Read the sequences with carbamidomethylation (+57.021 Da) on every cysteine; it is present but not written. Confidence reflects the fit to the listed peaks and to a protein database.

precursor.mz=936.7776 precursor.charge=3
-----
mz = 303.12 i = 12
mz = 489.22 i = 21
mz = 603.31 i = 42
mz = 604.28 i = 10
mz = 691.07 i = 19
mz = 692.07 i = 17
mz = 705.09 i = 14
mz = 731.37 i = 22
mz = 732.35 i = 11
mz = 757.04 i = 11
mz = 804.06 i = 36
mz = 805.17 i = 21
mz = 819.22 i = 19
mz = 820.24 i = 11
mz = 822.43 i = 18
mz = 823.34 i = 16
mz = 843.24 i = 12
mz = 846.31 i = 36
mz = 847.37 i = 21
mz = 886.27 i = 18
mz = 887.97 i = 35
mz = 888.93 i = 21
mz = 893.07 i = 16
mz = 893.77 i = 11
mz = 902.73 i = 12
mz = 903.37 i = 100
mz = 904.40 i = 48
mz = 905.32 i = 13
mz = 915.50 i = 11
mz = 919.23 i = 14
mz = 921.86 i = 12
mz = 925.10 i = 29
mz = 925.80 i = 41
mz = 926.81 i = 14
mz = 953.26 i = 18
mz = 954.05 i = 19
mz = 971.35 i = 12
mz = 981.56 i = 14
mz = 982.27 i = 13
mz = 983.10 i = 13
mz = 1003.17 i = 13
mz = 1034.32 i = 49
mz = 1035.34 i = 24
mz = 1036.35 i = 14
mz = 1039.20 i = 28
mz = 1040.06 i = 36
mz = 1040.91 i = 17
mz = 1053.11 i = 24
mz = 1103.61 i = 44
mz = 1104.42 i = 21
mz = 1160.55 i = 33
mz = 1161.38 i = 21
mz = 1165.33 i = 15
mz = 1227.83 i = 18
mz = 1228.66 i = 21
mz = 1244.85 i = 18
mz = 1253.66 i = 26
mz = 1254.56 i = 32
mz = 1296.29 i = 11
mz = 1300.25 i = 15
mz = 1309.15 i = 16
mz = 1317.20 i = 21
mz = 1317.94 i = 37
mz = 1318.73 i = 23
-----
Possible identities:
- IPSYEDVKPQLLEMMMGDQNWQR (very strong, 99%)
Calculated monoisotopic mass: 2807.3081 Da | Precursor mass error: +1.0 ppm | Explained intensity: 44% | Bonds covered: 11 of 22 | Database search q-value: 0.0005 | Order not shown by the fragments: I1-V7, K8-E13
Peak assignments:
| m/z | ion |
|---|---|
| 303.12 | y(2) |
| 489.22 | y(3) |
| 603.31 | y(4) |
| 604.28 | y(4) M+1 |
| 731.37 | y(5) |
| 732.35 | y(5) M+1 |
| 757.04 | b(13)^2+ |
| 822.43 | b(14)^2+ |
| 846.31 | y(6) |
| 847.37 | y(6) M+1 |
| 887.97 | b(15)^2+ |
| 903.37 | y(7) |
| 904.40 | y(7) M+1 |
| 982.27 | b(17)^2+ |
| 1003.17 | y(16)^2+ |
| 1034.32 | y(8) |
| 1035.34 | y(8) M+1 |
| 1103.61 | b(19)^2+ |
| 1160.55 | b(20)^2+ |
| 1253.66 | b(21)^2+ |
| 1317.94 | b(22)^2+ |

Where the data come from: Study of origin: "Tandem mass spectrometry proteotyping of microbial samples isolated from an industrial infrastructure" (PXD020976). Proteins were cut into peptides with trypsin. Analysis was carried out on LTQ Orbitrap. Fragments were measured at unit resolution, so match them within 0.5 m/z.